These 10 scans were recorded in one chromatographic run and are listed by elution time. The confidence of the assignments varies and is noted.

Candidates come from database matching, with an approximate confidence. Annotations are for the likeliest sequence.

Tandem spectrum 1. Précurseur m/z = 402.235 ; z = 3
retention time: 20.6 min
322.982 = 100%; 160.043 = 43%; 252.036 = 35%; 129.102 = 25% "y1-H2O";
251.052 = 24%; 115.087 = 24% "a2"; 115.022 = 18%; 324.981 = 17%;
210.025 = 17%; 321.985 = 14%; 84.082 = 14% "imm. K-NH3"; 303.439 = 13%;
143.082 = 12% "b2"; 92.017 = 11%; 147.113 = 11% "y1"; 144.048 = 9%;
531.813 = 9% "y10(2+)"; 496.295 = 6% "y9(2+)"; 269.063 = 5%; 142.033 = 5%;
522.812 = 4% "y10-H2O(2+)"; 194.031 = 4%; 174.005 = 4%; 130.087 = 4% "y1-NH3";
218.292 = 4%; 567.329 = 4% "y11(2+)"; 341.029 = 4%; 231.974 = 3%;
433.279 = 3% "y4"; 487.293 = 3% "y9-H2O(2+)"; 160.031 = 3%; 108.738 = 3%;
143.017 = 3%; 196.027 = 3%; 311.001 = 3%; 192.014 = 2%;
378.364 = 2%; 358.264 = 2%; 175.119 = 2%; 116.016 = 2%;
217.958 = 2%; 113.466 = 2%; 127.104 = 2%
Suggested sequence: AAATETKVSAKK - 85%

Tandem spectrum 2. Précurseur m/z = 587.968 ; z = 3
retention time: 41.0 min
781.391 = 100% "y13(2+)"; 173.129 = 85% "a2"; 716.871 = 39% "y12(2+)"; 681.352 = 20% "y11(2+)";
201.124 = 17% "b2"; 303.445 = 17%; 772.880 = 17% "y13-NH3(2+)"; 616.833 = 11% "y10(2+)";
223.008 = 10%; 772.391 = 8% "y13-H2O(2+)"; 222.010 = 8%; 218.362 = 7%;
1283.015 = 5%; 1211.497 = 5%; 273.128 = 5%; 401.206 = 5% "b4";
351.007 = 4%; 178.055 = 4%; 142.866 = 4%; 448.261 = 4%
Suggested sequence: SIEAEQKRNPTMTTR - 90%

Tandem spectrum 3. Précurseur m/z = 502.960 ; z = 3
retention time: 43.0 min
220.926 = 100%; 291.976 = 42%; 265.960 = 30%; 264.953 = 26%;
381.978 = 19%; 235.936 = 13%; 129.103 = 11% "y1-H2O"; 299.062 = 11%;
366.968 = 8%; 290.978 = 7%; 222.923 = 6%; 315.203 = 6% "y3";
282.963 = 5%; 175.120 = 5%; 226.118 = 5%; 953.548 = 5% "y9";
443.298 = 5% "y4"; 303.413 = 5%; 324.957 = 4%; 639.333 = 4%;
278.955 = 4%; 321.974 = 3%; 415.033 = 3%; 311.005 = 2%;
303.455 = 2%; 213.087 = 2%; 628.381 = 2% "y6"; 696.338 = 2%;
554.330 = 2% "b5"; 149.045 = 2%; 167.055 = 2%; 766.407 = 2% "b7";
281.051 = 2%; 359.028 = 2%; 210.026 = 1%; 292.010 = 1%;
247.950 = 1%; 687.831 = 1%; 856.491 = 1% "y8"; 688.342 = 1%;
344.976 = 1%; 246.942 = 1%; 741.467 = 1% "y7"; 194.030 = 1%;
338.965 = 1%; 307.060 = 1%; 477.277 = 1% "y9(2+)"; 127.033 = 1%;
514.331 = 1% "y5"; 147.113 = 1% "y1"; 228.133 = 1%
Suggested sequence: KLSPQPDINAKPAK - 90%

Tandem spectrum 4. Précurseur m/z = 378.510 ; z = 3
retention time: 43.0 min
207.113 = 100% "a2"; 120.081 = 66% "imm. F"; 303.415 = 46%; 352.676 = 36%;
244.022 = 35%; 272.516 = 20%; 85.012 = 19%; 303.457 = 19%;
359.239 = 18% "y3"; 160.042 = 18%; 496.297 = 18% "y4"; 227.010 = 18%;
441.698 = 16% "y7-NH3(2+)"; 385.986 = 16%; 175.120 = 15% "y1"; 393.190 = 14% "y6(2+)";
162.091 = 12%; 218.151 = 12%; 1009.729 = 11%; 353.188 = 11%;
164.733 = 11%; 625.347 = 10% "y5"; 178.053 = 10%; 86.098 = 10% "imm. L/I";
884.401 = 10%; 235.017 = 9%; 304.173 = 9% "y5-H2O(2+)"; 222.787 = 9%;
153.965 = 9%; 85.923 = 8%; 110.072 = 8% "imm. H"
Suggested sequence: SFNC[+57.0215]EHALR - 90%

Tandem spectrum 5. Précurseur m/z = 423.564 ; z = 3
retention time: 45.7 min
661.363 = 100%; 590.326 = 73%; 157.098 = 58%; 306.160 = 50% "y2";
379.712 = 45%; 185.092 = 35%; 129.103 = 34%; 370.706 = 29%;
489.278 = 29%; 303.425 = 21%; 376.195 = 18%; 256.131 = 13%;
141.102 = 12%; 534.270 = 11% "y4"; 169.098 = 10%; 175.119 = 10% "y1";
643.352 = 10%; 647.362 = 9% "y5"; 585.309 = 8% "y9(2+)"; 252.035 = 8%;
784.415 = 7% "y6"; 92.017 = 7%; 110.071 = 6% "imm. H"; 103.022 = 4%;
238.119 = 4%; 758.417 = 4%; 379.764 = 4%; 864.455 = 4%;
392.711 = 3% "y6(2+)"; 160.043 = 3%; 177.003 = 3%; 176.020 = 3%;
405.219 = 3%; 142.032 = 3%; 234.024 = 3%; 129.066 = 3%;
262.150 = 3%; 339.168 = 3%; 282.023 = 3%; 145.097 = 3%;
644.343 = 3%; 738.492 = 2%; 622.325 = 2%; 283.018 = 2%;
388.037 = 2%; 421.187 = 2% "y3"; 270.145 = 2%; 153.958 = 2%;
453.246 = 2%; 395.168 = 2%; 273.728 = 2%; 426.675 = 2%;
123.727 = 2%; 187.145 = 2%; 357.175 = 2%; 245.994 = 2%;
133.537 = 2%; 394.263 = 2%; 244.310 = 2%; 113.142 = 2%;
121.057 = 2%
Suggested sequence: VKEQHILDMR - 98%

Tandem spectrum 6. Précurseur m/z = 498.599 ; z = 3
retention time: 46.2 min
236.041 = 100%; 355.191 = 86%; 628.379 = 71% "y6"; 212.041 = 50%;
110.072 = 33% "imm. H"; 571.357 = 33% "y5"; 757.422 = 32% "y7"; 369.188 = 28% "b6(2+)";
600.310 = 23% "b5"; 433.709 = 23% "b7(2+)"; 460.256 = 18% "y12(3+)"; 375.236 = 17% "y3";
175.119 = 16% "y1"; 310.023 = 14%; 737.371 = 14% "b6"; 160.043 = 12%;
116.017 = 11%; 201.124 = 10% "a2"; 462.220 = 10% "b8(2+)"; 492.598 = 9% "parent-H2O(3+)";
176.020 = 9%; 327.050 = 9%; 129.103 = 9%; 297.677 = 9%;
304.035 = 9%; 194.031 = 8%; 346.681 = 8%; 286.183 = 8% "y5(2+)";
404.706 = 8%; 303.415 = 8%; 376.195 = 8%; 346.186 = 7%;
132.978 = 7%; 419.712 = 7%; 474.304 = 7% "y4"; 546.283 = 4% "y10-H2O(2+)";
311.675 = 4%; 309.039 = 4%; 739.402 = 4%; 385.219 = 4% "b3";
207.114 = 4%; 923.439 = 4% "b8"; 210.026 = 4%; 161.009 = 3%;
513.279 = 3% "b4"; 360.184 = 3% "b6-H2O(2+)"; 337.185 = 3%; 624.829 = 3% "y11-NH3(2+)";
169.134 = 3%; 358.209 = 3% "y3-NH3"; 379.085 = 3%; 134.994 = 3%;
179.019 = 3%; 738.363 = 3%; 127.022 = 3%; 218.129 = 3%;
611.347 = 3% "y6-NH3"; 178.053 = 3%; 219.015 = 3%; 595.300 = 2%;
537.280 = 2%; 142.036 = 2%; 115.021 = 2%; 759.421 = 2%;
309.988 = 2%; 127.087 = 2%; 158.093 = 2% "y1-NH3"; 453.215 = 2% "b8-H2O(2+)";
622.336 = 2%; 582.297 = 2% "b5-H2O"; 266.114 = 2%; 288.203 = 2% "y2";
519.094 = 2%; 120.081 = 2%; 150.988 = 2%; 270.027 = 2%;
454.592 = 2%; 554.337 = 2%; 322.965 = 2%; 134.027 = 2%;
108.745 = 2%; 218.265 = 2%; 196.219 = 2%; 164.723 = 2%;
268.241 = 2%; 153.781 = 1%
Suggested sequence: DLRQSHEGPVSLR - 99%

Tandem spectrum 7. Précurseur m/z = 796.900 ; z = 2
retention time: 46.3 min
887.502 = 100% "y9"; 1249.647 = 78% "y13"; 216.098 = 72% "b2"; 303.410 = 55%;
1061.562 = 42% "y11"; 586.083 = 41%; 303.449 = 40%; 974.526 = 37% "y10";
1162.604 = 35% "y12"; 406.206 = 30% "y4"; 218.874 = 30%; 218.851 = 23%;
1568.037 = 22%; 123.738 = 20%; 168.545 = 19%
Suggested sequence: TNQSTSSPTVAIGSSR - 90%

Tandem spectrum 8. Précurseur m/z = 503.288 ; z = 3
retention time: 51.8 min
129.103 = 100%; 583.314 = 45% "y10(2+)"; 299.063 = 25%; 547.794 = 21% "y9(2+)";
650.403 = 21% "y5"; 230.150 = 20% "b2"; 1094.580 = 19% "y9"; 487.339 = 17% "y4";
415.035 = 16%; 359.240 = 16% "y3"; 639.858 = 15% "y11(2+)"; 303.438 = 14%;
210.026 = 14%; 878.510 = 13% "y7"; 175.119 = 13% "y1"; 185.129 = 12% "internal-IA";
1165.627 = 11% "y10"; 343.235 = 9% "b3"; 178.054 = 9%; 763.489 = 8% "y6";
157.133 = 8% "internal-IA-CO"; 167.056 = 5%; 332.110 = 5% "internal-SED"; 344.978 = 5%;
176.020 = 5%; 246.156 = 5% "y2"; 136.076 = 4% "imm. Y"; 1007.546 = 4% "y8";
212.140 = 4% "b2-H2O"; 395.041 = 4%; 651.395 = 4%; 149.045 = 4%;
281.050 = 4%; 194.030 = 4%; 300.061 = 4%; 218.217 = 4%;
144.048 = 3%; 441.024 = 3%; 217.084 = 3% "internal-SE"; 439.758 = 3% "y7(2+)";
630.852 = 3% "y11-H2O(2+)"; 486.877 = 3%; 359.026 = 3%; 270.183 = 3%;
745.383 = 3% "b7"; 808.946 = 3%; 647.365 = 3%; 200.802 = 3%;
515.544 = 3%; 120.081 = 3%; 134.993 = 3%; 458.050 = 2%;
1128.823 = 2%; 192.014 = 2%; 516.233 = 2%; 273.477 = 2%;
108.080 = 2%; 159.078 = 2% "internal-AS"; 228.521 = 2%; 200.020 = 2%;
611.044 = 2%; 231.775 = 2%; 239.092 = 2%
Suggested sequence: TKIASEDLYKLAR - 99%

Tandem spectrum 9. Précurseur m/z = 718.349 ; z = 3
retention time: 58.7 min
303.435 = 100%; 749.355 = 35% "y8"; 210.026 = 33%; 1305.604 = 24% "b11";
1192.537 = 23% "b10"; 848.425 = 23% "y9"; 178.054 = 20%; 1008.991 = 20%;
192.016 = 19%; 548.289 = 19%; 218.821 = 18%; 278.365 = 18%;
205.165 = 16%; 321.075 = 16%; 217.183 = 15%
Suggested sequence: DYRPMELETGLVSNASGSAR - 60%

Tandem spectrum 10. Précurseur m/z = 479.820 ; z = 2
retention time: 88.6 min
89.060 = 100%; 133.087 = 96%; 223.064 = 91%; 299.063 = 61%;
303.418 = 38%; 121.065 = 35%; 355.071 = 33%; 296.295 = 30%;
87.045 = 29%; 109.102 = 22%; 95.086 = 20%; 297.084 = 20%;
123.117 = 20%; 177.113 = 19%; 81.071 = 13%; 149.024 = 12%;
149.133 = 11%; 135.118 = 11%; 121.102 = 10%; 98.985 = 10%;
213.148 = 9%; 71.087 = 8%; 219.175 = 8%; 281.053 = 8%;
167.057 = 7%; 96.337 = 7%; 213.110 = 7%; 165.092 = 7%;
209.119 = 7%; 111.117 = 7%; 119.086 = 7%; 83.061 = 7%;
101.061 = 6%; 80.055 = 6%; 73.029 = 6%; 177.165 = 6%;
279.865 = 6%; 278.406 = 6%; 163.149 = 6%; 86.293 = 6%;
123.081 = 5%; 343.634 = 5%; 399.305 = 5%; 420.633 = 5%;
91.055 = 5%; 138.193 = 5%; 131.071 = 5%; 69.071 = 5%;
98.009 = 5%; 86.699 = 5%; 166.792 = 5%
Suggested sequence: unknown

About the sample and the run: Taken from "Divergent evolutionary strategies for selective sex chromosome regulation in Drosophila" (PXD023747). Taxonomy: Drosophila virilis. The study asks how the dosage compensation complex selects X-chromosome binding sites in Drosophila virilis compared with D. melanogaster. FLAG-tagged virilis MSL2 was affinity-purified and its interacting proteins identified by label-free mass spectrometry against FLAG-only control pull-downs, with 4 biological replicates each. Sample conditions: treatment: FLAG-only control pull-down; extract: anti-FLAG affinity purification, on-bead tryptic digest. Protein cleavage by trypsin. The spectra come from Q Exactive HF, and fragmentation was by HCD.